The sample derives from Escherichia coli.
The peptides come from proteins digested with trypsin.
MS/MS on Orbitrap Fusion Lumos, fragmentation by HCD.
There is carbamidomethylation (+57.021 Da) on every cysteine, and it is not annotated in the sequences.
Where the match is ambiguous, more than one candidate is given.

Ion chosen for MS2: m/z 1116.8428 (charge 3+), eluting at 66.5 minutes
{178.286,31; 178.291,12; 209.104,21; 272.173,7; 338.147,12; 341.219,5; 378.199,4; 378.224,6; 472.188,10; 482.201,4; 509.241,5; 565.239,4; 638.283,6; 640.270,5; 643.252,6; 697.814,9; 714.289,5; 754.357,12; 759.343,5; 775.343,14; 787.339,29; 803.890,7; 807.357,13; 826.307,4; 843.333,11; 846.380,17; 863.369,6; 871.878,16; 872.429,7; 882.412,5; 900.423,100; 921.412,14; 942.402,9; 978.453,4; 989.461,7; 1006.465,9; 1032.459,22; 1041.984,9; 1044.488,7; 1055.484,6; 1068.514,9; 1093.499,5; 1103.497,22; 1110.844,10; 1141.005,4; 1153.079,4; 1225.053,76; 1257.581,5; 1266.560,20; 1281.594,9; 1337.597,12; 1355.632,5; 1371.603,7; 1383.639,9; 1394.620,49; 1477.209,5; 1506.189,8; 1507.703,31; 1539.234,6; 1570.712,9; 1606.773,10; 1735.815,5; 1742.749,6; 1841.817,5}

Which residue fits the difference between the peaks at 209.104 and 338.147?
The spacing comes out at 129.043. That corresponds to glutamate (E), residue mass 129.043.

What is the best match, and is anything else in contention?
1) AHEGSTGFIPAGMDGNAEVIGAYAWAHEMSSGK [high, 99%]

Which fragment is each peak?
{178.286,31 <?>; 178.291,12 <?>; 209.104,21 <b2>; 272.173,7 <?>; 338.147,12 <b3>; 341.219,5 <internal VIGA>; 378.199,4 <y4>; 378.224,6 <?>; 472.188,10 <internal PAGMD>; 482.201,4 <b5>; 509.241,5 <y5>; 565.239,4 <b6-18>; 638.283,6 <y6>; 640.270,5 <b7>; 643.252,6 <?>; 697.814,9 <y13^2>; 714.289,5 <?>; 754.357,12 <y14^2>; 759.343,5 <a8>; 775.343,14 <y7>; 787.339,29 <b8>; 803.890,7 <y15^2>; 807.357,13 <b17^2>; 826.307,4 <?>; 843.333,11 <?>; 846.380,17 <y8>; 863.369,6 <b18-17^2>; 871.878,16 <b18^2>; 872.429,7 <a9>; 882.412,5 <b9-18>; 900.423,100 <b9>; 921.412,14 <b19^2>; 942.402,9 <?>; 978.453,4 <?>; 989.461,7 <y19^2>; 1006.465,9 <b21^2>; 1032.459,22 <y9>; 1041.984,9 <b22^2>; 1044.488,7 <?>; 1055.484,6 <?>; 1068.514,9 <b11>; 1093.499,5 <?>; 1103.497,22 <y10>; 1110.844,10 <precursor-18^3>; 1141.005,4 <y22^2>; 1153.079,4 <?>; 1225.053,76 <y24^2>; 1257.581,5 <?>; 1266.560,20 <y11>; 1281.594,9 <y25^2>; 1337.597,12 <y12>; 1355.632,5 <?>; 1371.603,7 <b14>; 1383.639,9 <y27^2>; 1394.620,49 <y13>; 1477.209,5 <?>; 1506.189,8 <y30^2>; 1507.703,31 <y14>; 1539.234,6 <?>; 1570.712,9 <y31^2>; 1606.773,10 <y15>; 1735.815,5 <y16>; 1742.749,6 <b18>; 1841.817,5 <b19>}

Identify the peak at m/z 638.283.
Peak at m/z 638.283, assigned y6: the last 6 residues (EMSSGK), charge 1+.

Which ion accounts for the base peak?
At m/z 900.423 the ion is b9, which denotes the first 9 residues (AHEGSTGFI), charge 1+.

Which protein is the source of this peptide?
Phosphopentomutase (deoB, P0A6K8), residues 64 to 96.